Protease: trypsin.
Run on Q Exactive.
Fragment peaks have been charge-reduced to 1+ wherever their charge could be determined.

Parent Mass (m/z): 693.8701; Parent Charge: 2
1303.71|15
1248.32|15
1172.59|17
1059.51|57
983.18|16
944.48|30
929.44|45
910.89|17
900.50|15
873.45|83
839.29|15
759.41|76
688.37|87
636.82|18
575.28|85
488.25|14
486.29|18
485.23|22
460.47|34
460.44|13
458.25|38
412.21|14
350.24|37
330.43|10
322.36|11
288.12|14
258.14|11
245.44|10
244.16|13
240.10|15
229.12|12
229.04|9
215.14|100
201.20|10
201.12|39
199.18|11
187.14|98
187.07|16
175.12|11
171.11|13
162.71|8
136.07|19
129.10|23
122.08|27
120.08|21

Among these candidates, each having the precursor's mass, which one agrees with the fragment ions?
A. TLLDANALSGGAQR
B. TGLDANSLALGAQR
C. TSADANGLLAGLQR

Candidate A.

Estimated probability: 0.99
Ion assignments: y1 = 175.12, int DA = 187.07, a2 = 187.14, int LS = 201.12, b2 = 215.14, int LD = 229.12, int LSG = 258.14, y5 = 488.25, y6 = 575.28, y7 = 688.37, y8 = 759.41, y9 = 873.45, y10 = 944.48, y11 = 1059.51, y12 = 1172.59